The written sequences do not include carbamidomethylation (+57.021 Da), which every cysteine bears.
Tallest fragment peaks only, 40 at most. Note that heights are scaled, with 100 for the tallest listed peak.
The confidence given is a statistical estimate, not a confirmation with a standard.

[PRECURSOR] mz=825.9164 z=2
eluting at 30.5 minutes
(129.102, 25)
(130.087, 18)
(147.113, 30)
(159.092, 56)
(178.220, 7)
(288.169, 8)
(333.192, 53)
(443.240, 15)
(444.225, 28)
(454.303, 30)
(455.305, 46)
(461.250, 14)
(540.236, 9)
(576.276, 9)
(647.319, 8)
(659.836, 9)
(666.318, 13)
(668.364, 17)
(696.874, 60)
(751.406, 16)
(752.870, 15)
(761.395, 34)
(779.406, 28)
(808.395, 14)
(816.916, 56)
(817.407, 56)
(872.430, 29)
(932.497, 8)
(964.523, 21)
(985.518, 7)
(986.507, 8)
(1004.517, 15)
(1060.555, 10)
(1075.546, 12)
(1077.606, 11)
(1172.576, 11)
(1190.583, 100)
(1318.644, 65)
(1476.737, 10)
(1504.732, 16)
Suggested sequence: EEGPPRIPQADQWK
ID confidence: 99%
Could also be: nothing close
PTMs: none | Monoisotopic mass: 1649.8162 Da | Share of listed intensity explained: 82% | Cleavages seen: 10 of 13 | Stretches of unproven order: P4-R6, P8-Q9
Labelled peaks:
1190.583  b11
1318.644  b12
696.874  y12++
816.916  precursor-H2O++
817.407  precursor-NH3++
159.092  immonium W
333.192  y2
761.395  y13++
147.113  y1
872.430  y7
444.225  y3-NH3
779.406  b7
129.102  y1-H2O
130.087  y1-NH3
668.364  y11++
751.406  a7
1504.732  b13
443.240  y3-H2O
1004.517  b9
752.870  b13++
461.250  y3
666.318  b6
1075.546  b10
1172.576  b11-H2O
576.276  y4
986.507  b9-H2O
647.319  y5
985.518  y8

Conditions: Experimental condition: run type: standard. Peptide fragmentation: HCD. The peptides are synthetic standards.